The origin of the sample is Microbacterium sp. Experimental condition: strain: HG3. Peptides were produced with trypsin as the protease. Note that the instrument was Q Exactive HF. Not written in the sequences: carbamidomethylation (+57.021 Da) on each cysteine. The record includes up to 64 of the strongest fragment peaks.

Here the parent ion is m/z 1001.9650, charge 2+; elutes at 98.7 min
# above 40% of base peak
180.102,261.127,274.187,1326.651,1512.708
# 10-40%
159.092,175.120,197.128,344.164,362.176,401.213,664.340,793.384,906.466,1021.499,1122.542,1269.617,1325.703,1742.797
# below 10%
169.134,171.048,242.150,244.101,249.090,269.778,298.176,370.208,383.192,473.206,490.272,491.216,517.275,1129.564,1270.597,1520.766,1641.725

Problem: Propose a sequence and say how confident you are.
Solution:
1. LM[Oxidation]TEWGFTDLEFQDVR (very high)

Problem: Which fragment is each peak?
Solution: {"1326.651": "y11+", "274.187": "y2+", "261.127": "b2+", "1512.708": "y12+", "1122.542": "y9+", "175.120": "y1+", "1269.617": "y10+", "1742.797": "y14+", "159.092": "immonium W", "906.466": "y7+", "793.384": "y6+", "1021.499": "y8+", "344.164": "b3-H2O+", "197.128": "b2-CH4SO+", "362.176": "b3+", "664.340": "y5+", "473.206": "b4-H2O+", "491.216": "b4+", "1641.725": "y13+", "298.176": "b3-CH4SO+", "249.090": "int. M[Oxidation]T", "517.275": "y4+"}

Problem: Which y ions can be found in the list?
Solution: y1, y2, y4, y5, y6, y7, y8, y9, y10, y11, y12, y13 and y14.